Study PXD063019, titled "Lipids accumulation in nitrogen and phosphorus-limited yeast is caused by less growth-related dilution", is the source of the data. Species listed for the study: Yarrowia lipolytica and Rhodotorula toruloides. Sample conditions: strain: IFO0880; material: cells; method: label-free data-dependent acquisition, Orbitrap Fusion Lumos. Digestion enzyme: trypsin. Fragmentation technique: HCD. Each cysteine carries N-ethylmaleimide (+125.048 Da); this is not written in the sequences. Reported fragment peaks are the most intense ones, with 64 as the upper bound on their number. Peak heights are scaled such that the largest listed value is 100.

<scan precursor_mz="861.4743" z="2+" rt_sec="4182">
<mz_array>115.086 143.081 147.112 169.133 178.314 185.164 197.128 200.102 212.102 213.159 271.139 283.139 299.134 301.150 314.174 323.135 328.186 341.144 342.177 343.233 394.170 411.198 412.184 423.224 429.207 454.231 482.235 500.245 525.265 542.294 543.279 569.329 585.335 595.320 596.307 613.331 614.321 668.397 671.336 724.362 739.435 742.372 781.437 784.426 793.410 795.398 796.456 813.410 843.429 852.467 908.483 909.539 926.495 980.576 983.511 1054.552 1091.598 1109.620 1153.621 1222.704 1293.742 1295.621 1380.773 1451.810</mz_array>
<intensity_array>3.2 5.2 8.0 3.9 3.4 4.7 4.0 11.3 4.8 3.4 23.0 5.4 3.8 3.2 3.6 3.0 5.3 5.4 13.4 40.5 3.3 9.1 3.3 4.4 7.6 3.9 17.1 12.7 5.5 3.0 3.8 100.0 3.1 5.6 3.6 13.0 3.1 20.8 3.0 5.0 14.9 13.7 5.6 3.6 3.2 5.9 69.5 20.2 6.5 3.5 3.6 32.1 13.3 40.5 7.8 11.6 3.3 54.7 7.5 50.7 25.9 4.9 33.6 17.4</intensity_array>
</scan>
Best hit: AAQASALEALGAVPEPVK
Chance of being right: 99%
Formula: C76H128N20O25; Backbone bonds with an ion: 14 of 17; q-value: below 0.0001; Precursor neutral mass: 1720.934 Da; Peptide ends: one end was not made by the enzyme
Labelled peaks: 115.086 [a2] | 143.081 [b2] | 147.112 [y1] | 169.133 [VP-CO internal] | 197.128 [VP internal] | 200.102 [AQ internal] | 271.139 [b3] | 342.177 [b4] | 343.233 [y3] | 411.198 [b5-H2O] | 412.184 [b5-NH3] | 423.224 [VPEP internal] | 429.207 [b5] | 482.235 [b6-H2O] | 500.245 [b6] | 569.329 [y5] | 585.335 [a7] | 595.320 [b7-H2O] | 596.307 [b7-NH3] | 613.331 [b7] | 668.397 [y6] | 724.362 [b8-H2O] | 739.435 [y7] | 742.372 [b8] | 781.437 [y16-H2O^2] | 795.398 [b9-H2O] | 796.456 [y8] | 813.410 [b9] | 852.467 [prec-H2O^2] | 908.483 [b10-H2O] | 909.539 [y9] | 926.495 [b10] | 980.576 [y10] | 983.511 [b11] | 1054.552 [b12] | 1109.620 [y11] | 1153.621 [b13] | 1222.704 [y12] | 1293.742 [y13] | 1380.773 [y14] | 1451.810 [y15]